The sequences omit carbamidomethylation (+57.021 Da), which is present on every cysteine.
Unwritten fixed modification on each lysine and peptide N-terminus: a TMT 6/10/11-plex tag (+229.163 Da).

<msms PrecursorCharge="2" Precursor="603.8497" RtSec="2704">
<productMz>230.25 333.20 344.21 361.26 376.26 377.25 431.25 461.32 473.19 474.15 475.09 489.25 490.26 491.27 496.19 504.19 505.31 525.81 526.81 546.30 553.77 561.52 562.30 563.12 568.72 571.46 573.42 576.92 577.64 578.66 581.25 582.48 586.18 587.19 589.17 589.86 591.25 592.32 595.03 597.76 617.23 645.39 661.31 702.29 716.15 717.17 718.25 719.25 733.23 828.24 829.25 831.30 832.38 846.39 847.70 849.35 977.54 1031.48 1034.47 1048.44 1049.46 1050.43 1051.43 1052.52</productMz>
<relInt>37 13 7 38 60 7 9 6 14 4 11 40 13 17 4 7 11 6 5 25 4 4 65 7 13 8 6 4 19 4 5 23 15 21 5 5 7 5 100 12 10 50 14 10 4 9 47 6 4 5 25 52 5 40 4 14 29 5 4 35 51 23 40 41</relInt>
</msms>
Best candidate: MQGVGEK
Posterior probability: 0.99
Modifications: only the fixed ones
Elemental formula: C46[13C]8H93N11[15N]2O15S
Precursor error: +0.4 ppm
Cleavages seen: 6 of 6
From protein: Ubiquitin carboxyl-terminal hydrolase 22 (Usp22, Q5DU02)
Taxon: Mus musculus
Matched peaks: 376.26 -> y1+, 505.31 -> y2+, 562.30 -> y3+, 661.31 -> y4+, 718.25 -> y5+, 846.39 -> y6+, 361.26 -> b1+, 489.25 -> b2+, 546.30 -> b3+, 645.39 -> b4+, 702.29 -> b5+, 831.30 -> b6+, 333.20 -> a1+, 461.32 -> a2+, 595.03 -> parent-H2O++, 377.25 -> y1+ M+1, 490.26 -> b2+ M+1, 563.12 -> y3+ M+1, 719.25 -> y5+ M+1, 832.38 -> b6+ M+1

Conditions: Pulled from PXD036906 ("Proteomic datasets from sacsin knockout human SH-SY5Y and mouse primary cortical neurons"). The sample is from Mus musculus. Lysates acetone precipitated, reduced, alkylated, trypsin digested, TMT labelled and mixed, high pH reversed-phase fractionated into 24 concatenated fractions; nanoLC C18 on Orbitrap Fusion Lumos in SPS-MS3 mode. Proteins were proteolysed with trypsin. Fragmentation was carried out by CID. MS2 resolution: low (0.5 m/z tolerance).